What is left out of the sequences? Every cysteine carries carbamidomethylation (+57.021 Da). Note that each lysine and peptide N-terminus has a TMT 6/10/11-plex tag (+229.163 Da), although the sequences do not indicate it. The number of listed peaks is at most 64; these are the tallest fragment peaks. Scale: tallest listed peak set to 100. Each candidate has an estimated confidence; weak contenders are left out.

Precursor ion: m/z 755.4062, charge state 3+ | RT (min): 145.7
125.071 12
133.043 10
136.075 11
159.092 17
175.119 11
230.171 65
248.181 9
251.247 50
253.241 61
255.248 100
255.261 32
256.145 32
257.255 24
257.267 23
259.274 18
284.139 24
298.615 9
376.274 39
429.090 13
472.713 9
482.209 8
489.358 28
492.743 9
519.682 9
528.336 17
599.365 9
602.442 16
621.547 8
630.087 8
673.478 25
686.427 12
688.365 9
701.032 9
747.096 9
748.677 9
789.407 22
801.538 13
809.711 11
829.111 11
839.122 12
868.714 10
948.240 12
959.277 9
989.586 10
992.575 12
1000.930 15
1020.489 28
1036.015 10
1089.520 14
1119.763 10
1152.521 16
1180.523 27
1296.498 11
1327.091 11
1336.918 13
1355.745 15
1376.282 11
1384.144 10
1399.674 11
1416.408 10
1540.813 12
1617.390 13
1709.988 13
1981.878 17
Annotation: y1 +K = 376.274, y2 +L = 489.358, y3 +L = 602.442, y4 +A = 673.478, y5 +Q = 801.538, b3 +GLQ = 528.336, b4 +C = 688.365, b5 +T = 789.407, b8 +SSG = 1020.489, b9 +C = 1180.523, immonium C(cam) = 133.043, immonium W = 159.092, cleaved tag = 230.171
Peptide call: GLQCTSSGCPWQALLK
Confidence: very strong
Precursor error: +4.8 ppm
Intensity explained: 28%
Backbone bonds with an ion: 10 of 15
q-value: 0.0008
Precursor neutral mass: 2263.197 Da

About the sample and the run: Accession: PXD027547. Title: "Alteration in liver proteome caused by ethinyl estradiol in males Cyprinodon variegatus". Derived from Cyprinodon variegatus. The study asks how the synthetic estrogen ethinyl estradiol changes the liver proteome of adult male sheepshead minnow. Fish were exposed to 100 ng/L ethinyl estradiol or a DMSO solvent control for 7 days. Five pools per treatment, each of three fish, were labelled in one TMT10-plex set and split into 8 fractions. Sample details: run type: fraction series; material: liver; sex: male; TMT mix: 5 ethinyl estradiol 100 ng/L pools and 5 solvent control (DMSO) pools; time: 7 days exposure. For digestion, trypsin was used. For these measurements the instrument was LTQ Orbitrap Elite.